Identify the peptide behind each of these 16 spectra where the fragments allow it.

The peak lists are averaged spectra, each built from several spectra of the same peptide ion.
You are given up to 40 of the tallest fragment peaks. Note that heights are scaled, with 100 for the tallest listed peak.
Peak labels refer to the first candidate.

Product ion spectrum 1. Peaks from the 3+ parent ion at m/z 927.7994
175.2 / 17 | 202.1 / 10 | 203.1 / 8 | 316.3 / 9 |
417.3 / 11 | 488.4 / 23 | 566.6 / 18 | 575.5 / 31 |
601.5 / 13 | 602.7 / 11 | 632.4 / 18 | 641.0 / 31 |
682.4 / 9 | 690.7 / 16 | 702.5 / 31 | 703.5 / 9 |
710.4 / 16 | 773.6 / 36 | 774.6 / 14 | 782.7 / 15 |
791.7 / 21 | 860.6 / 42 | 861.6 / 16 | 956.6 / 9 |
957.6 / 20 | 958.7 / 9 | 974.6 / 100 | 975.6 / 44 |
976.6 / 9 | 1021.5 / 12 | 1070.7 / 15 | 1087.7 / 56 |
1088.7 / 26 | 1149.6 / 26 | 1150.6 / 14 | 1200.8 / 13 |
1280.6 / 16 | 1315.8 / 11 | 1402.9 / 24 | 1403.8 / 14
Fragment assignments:
175.2  y1+
202.1  b2+
417.3  y3+
488.4  y4+
575.5  b10++
601.5  y5+
641.0  b11++
682.4  a6+
690.7  b12++
702.5  y6+
703.5  y6+ 13C
710.4  b6+
773.6  y7+
774.6  y7+ 13C
782.7  b14-H2O++
791.7  b14++
860.6  y8+
861.6  y8+ 13C
956.6  y9-H2O+
957.6  y9-NH3+
958.7  y9-NH3+ 13C
974.6  y9+
975.6  y9+ 13C
1021.5  b9+
1070.7  y10-NH3+
1087.7  y10+
1088.7  y10+ 13C
1149.6  b10+
1150.6  b10+ 13C
1200.8  y11+
1280.6  b11+
1315.8  y12+
1402.9  y13+
1403.8  y13+ 13C
Possible peptides:
* NSDQQHPTLQMVSDLLNSATLALER (99%)

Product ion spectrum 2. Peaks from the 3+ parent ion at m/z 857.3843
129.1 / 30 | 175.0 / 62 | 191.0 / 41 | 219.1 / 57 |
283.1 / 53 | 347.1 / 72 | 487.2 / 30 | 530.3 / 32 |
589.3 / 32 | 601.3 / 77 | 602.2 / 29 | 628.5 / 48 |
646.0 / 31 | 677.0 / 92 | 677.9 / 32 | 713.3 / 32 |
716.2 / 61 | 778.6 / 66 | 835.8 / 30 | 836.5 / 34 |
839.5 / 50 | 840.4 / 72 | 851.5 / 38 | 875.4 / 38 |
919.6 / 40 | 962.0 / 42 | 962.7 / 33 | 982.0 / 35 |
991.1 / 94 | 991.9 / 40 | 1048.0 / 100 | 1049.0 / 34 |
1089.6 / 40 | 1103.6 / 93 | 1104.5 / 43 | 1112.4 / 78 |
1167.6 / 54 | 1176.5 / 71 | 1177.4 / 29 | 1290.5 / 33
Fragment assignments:
175.0  y1+
191.0  a2+
219.1  b2+
347.1  b3+
530.3  y4+
601.3  y5+
602.2  y5+ 13C
646.0  y12++
716.2  y6+ or b7-H2O+
840.4  y16++
851.5  precursor-H2O+++
875.4  y17++
962.7  y19++
991.1  y20++
1089.6  y10+
1112.4  y22++
1176.5  y11+
1177.4  y11+ 13C
1290.5  y12+
Possible peptides:
* M(ox)AQQN(deam)GSSAAESTNSGSTQDALNKR (75%)
* M(ox)AQQ(deam)NGSSAAESTNSGSTQDALNKR (20%)

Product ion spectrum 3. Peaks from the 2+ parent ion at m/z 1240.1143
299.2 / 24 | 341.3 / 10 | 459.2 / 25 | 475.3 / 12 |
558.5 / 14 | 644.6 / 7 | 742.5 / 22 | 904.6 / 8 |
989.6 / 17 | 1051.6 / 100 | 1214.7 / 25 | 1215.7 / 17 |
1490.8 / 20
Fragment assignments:
459.2  b4+
558.5  b5+
742.5  y6+
989.6  b9+
1051.6  y9+
1214.7  y10+
1215.7  y10+ 13C
1490.8  y12+
Possible peptides:
* MVVEVFGNILYYPPDDTHELK (90%)

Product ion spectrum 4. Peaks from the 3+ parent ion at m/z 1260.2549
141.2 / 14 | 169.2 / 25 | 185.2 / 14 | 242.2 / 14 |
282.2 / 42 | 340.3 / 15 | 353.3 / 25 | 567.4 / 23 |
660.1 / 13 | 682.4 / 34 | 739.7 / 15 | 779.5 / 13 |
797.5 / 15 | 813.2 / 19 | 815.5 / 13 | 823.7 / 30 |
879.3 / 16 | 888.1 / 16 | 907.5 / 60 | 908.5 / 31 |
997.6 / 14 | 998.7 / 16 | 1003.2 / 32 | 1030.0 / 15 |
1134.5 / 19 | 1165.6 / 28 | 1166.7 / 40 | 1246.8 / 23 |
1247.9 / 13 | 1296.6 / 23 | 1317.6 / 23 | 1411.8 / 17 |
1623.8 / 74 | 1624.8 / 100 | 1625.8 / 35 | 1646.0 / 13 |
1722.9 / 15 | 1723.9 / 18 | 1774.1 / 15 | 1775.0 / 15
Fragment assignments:
567.4  b10++
682.4  y5+
779.5  b7+
797.5  y6+
907.5  b8+
908.5  b8+ 13C
997.6  y8+
1165.6  y10+
1246.8  b11+
1247.9  b11+ 13C
1296.6  y11+
1317.6  b12+
1411.8  y12+
1623.8  y14+
1722.9  y15+
1723.9  y15+ 13C
Possible peptides:
* NNIDHGQQPEIASQ(deam)LQ(deam)PAIVPDDMPASLDYESQR (45%)
* NNIDHGQQ(deam)PEIASQLQ(deam)PAIVPDDMPASLDYESQR (10%)
* NN(deam)IDHGQQPEIASQLQ(deam)PAIVPDDMPASLDYESQR (5%)

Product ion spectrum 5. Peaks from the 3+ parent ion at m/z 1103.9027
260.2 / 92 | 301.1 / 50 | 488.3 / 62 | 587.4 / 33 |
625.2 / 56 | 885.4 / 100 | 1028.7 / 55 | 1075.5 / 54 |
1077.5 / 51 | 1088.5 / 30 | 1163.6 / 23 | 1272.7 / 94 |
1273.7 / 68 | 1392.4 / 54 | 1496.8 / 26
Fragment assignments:
260.2  y2+
488.3  y4+
587.4  y5+
1028.7  y29+++
1088.5  b11+
1272.7  y11+
1273.7  y11+ 13C
1392.4  y27++
Possible peptides:
* LLYHSATSSAGPM(ox)HGVALNNPYQPLSVIDLK (60%)

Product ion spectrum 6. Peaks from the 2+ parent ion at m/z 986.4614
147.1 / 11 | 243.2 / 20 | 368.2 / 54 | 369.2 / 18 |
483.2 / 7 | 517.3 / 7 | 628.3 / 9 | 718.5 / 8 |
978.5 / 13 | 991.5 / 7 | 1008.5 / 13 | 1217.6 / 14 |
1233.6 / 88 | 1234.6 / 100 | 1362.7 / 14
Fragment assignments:
147.1  y1+
368.2  b3-H2O+
483.2  b4+
991.5  y8-NH3+
1008.5  y8+
1233.6  y10+
Possible peptides:
* Q(deam)QQPQQPQQYQQGQEK (15%)
* QQQPQQPQ(deam)QYQQGQEK (15%)
* QQQPQQPQQYQ(deam)QGQEK (10%)
* QQQPQQPQQYQQGQ(deam)EK (10%)

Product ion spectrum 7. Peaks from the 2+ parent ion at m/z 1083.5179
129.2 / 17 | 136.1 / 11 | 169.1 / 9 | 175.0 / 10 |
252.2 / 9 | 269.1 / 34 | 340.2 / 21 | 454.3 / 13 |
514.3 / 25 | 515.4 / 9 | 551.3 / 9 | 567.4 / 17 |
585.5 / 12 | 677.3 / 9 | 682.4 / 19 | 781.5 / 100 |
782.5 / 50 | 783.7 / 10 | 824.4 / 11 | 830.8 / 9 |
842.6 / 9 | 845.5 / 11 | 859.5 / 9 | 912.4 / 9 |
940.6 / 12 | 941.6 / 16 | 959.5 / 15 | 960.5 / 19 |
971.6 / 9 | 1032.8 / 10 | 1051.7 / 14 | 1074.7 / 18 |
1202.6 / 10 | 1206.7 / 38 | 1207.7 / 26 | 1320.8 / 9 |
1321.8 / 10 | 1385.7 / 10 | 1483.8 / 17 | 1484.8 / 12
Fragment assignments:
136.1  imm(Y)
252.2  b2-NH3+
269.1  b2+
340.2  b3+
454.3  b4+
514.3  y4+
515.4  y4+ 13C
567.4  b5+
585.5  y5+
682.4  b6+
781.5  y7+
782.5  y7+ 13C
845.5  b7+
940.6  y17-H2O++
960.5  b8+
1074.7  precursor-H2O++
1206.7  y11+
1207.7  y11+ 13C
1321.8  y12+
1385.7  b12+
1484.8  y13+
Possible peptides:
* MHANLDYN(deam)PNVDPVAPLER (75%)
* MHANLDYNPN(deam)VDPVAPLER (20%)

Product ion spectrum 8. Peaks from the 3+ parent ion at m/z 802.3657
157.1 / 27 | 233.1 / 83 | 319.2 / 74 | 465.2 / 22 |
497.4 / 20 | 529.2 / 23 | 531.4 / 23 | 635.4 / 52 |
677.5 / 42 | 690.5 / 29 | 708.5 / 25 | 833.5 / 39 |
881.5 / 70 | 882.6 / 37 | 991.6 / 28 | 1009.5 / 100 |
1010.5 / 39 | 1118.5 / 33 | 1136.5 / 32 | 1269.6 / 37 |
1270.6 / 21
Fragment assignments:
157.1  y1-H2O+
233.1  a2+
319.2  y3+
465.2  b4+
635.4  y13++
708.5  b6+
881.5  y9+
882.6  y9+ 13C
991.6  y11-H2O+
1009.5  y11+
1010.5  y11+ 13C
1118.5  b11-H2O+
1136.5  b11+
1269.6  y13+
1270.6  y13+ 13C
Possible peptides:
* LFGM(ox)DQVQGGSPYGAGTFAADGSR (90%)

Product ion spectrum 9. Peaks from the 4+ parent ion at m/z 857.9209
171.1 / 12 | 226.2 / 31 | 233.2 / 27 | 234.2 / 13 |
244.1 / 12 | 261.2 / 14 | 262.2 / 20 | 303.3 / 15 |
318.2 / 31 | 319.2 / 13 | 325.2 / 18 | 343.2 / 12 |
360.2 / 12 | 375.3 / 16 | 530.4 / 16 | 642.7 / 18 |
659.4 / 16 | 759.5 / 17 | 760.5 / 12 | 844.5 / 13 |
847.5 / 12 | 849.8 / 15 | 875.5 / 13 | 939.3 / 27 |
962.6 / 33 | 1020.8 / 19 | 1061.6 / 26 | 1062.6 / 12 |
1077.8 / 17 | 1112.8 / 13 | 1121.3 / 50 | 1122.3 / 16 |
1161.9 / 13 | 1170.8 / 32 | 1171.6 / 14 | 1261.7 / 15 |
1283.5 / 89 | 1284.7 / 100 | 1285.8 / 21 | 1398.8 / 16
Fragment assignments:
233.2  a2+
261.2  b2+
343.2  y3-NH3+
360.2  y3+
375.3  b3+
530.4  y5+
659.4  y6+
844.5  y16-H2O++
847.5  b7-NH3+
875.5  y8+
939.3  y18++
962.6  y9+
1020.8  y19++
1061.6  y10+
1062.6  y10+ 13C
1077.8  y20++
1121.3  y21++
1170.8  y22++
1261.7  y12+
1283.5  y24++
1398.8  y13+
Possible peptides:
* LFNFNEVPQVSNYGNVHAHTVVSSEEAVANR (99%)

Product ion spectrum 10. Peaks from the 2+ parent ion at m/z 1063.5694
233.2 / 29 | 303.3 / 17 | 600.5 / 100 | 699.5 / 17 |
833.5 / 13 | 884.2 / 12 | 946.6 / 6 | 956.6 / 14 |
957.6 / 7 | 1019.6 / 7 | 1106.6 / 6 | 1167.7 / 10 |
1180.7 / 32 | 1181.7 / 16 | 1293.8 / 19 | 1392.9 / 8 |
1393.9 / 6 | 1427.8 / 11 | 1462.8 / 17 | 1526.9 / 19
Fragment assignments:
233.2  a2+
303.3  y3+
600.5  y6+
699.5  y7+
833.5  b8+
884.2  y17++
946.6  b9+
956.6  y9+
957.6  y9+ 13C
1180.7  y11+
1181.7  y11+ 13C
1293.8  y12+
1392.9  y13+
1393.9  y13+ 13C
1427.8  b13+
1526.9  b14+
Possible peptides:
* M(ox)IVTSADVLHSWAVPSLGVK (90%)

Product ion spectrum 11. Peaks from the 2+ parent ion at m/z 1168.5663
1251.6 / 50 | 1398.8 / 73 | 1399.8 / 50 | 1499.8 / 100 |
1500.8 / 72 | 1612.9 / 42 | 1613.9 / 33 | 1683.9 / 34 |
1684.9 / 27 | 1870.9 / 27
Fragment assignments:
1251.6  y11+
1398.8  y12+
1399.8  y12+ 13C
1499.8  y13+
1500.8  y13+ 13C
1612.9  y14+
1613.9  y14+ 13C
1683.9  y15+
1684.9  y15+ 13C
Possible peptides:
* LQPQGEALTFEDESLTLSDSR (90%)

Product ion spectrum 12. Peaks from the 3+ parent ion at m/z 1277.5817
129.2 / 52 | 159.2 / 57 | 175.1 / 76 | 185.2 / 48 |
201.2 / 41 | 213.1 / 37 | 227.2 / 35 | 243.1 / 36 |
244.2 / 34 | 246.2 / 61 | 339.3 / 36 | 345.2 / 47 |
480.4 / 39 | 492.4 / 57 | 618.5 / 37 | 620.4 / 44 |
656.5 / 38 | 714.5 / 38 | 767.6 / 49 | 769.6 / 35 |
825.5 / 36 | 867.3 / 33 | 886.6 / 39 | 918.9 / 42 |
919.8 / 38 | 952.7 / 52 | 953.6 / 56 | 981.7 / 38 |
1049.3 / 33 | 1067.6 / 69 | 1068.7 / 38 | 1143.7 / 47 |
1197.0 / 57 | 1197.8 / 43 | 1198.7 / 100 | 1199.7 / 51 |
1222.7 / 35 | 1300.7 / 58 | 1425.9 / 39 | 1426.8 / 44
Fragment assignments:
175.1  y1+
185.2  a2+
213.1  b2+
246.2  y2+
345.2  y3+
492.4  y4+
620.4  y5+
656.5  y11++
767.6  y6+
886.6  b8+
952.7  y8+
981.7  b9-H2O+
1067.6  y9+
1068.7  y9+ 13C
1198.7  y10+
1199.7  y10+ 13C
1425.9  y13+
Possible peptides:
* LVSLSEQELVDC(cam)DVSGVDQGC(cam)DGGLMDNAFQFVAR (90%)

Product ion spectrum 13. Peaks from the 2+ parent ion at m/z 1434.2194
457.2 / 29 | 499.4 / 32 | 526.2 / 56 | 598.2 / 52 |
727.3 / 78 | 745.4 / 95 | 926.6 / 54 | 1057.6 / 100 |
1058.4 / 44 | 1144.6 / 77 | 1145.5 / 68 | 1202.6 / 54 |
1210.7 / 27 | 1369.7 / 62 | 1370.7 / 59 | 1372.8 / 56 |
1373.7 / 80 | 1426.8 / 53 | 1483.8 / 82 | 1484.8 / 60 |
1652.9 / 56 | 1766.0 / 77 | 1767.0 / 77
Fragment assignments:
457.2  y4-NH3+
727.3  b7-H2O+
745.4  b7+
926.6  b10-H2O+ or y9-NH3+
1057.6  y11+
1058.4  y11+ 13C
1144.6  y12+
1145.5  y12+ 13C
1369.7  y15+
1370.7  y15+ 13C
1426.8  y16+
1483.8  y17+
1484.8  y17+ 13C
1766.0  y21+
1767.0  y21+ 13C
Possible peptides:
* MTVTQLAAAGSAGGPAGGPAGSGGAPVSDVSLR (60%)

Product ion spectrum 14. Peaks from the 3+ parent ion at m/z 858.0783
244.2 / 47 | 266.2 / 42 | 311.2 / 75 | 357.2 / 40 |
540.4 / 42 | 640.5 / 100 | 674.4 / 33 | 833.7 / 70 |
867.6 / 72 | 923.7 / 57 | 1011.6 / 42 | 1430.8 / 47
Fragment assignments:
266.2  y2-H2O+
640.5  y6+
867.6  y8+
1011.6  b10+
1430.8  y13+
Possible peptides:
* LGNALMQDPAMSSM(ox)LENLTSPAHK (35%)
* LGNALM(ox)QDPAMSSMLENLTSPAHK (15%)
* LGNALMQDPAM(ox)SSMLENLTSPAHK (10%)

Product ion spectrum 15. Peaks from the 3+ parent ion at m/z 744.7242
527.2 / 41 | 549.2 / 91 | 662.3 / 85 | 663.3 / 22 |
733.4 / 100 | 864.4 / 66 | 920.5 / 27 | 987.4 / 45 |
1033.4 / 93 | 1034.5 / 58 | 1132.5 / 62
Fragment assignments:
527.2  b5+
549.2  y5+
662.3  y6+
663.3  y6+ 13C
733.4  y7+
987.4  b9+
1033.4  y9+
1034.5  y9+ 13C
1132.5  y10+
Possible peptides:
* NEAVLLEM(ox)ALVNWAISEVSK (90%)

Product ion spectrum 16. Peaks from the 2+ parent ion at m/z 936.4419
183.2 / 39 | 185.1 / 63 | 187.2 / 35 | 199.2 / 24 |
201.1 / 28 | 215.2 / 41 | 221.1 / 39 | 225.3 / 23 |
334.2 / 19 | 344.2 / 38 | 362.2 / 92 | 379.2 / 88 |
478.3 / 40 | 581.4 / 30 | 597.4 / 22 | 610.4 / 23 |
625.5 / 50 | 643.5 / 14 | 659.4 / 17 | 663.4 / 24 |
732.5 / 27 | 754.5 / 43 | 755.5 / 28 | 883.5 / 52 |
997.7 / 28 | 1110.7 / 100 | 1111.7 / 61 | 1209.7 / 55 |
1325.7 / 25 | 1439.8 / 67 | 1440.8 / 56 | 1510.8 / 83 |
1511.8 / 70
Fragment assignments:
221.1  a2+
334.2  a3+
344.2  b3-H2O+
362.2  b3+
379.2  y3+
478.3  y4+
625.5  y5+
663.4  b6+
754.5  y6+
883.5  y7+
1110.7  y9+
1111.7  y9+ 13C
1209.7  y10+
1439.8  y12+
1440.8  y12+ 13C
1510.8  y13+
1511.8  y13+ 13C
Possible peptides:
* M(ox)TLADDVNLEEFVMTK (99%)

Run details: The specimen is from Zea mays. Fragmentation was carried out by HCD. Expect fragment mass errors of up to 0.5 m/z.